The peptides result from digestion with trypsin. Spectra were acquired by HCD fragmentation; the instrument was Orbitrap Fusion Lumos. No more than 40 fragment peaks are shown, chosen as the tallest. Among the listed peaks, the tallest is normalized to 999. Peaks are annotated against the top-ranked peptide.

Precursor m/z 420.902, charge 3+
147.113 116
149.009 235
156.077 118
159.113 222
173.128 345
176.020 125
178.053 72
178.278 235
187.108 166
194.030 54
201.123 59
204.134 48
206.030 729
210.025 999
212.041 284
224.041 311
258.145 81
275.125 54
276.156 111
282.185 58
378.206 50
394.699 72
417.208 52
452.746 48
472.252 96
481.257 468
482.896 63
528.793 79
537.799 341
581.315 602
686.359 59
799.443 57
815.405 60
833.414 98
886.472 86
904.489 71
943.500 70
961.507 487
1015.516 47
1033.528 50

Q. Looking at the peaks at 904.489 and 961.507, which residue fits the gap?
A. Observed 57.018, residue mass 57.021, matched to glycine (G).

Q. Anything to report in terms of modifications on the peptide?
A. None to report.

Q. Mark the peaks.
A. 147.11 is y1; 159.11 is a2; 173.13 is internal-SL-CO; 187.11 is b2; 201.12 is internal-SL; 258.15 is y2-H2O; 276.16 is y2; 452.75 is y8²⁺; 472.25 is y9-H2O²⁺; 481.26 is y9²⁺; 528.79 is y10-H2O²⁺; 537.80 is y10²⁺; 581.32 is y11²⁺; 886.47 is y8-H2O; 904.49 is y8; 943.50 is y9-H2O; 961.51 is y9

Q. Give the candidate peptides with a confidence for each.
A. VSLGGASRKEEK [99%]